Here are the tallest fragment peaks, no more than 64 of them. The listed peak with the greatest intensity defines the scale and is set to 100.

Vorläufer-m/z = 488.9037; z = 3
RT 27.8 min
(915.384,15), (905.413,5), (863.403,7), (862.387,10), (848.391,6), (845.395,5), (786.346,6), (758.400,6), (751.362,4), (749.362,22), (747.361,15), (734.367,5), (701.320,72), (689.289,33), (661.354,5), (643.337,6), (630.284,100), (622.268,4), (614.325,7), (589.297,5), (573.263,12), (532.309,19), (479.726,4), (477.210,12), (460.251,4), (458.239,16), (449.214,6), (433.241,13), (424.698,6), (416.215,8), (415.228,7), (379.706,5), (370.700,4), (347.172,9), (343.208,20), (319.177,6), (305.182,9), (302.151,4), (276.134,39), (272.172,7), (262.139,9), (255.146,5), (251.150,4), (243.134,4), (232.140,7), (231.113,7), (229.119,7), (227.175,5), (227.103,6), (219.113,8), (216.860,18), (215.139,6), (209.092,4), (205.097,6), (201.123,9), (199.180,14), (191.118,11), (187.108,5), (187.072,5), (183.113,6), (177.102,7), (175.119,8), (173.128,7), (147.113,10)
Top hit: EDLHPDPEVQSAK
Confidence: very strong
PTMs: none; Elemental formula: C62H97N17O24; Monoisotopic mass: 1463.6892 Da; Mass error: +0.0 ppm; Intensity explained: 23%; Bonds covered: 6 of 12; Taxon: Bos taurus; Measured neutral mass: 1463.689 Da; Order not shown by the fragments: E1-D6, S11-A12
Ions assigned: [(147.113, "y1"), (305.182, "y3"), (433.241, "y4"), (532.309, "y5"), (661.354, "y6"), (758.400, "y7"), (379.706, "y7^2"), (201.123, "y2-NH3"), (415.228, "y4-H2O"), (416.215, "y4-NH3"), (643.337, "y6-H2O"), (370.700, "y7-H2O^2"), (477.210, "b4-H2O"), (689.289, "b6-H2O"), (786.346, "b7-H2O"), (915.384, "b8-H2O")]

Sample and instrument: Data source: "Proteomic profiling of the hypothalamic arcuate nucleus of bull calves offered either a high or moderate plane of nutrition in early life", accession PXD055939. Species: Bos taurus. The study asks how a high versus moderate plane of nutrition from 2 to 12 weeks of age affects the proteome of the hypothalamic arcuate nucleus in dairy bull calves, in the context of earlier reproductive development. Arcuate nucleus tissue was collected at 12 weeks of age from calves in both diet groups and analysed by label-free proteomics, alongside miRNA and mRNA sequencing. Proteolysis was carried out with trypsin. Mass spectrometer: Q Exactive HF. Fragmentation method: HCD.